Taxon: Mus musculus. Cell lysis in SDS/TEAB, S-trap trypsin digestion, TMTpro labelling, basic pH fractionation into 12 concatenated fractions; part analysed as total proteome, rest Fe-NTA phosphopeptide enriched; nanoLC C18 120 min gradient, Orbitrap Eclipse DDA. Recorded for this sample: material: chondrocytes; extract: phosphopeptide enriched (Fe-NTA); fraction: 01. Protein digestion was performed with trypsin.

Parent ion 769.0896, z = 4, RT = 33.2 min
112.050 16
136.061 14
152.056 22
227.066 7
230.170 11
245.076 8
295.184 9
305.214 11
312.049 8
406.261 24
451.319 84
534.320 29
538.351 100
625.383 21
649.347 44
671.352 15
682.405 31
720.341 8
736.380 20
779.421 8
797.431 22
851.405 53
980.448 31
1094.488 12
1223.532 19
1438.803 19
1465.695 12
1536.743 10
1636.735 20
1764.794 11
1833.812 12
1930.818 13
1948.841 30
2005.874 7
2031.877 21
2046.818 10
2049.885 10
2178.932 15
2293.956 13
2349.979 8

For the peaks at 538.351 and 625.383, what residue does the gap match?
The two peaks differ by 87.032; this matches serine (S), residue mass 87.032.

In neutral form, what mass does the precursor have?
By the relation M = (m/z − 1.00728) × 4, M is 3072.329 Da.

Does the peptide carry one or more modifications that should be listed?
Yes, it is modified: a TMTpro tag on the N-terminus, phosphorylation on S13 and a TMTpro tag on K21.

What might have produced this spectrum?
[TMTpro]-TQDSDENEQERQS[Phospho]DTEDGSSK[TMTpro] (90%); alternatively [TMTpro]-TQDSDENEQERQSDT[Phospho]EDGSSK[TMTpro] (5%)

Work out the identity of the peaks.
451.319 is y1, 538.351 is y2, 625.383 is y3, 682.405 is y4, 797.431 is y5, 406.261 is b1, 534.320 is b2, 649.347 is b3, 736.380 is b4, 851.405 is b5, 980.448 is b6, 1094.488 is b7, 1223.532 is b8, 1636.735 is b11, 1764.794 is b12, 2046.818 is b14, 779.421 is y5-H2O, 1833.812 is b13-H3PO4, 1948.841 is b14-H3PO4, 2049.885 is b15-H3PO4, 2178.932 is b16-H3PO4, 2293.956 is b17-H3PO4, 227.066 is internal-DE-H2O, 245.076 is internal-DE, 305.214 is tag ion

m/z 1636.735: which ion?
The signal at m/z 1636.735 is annotated b11: the first 11 residues (TQDSDENEQER), charge 1+.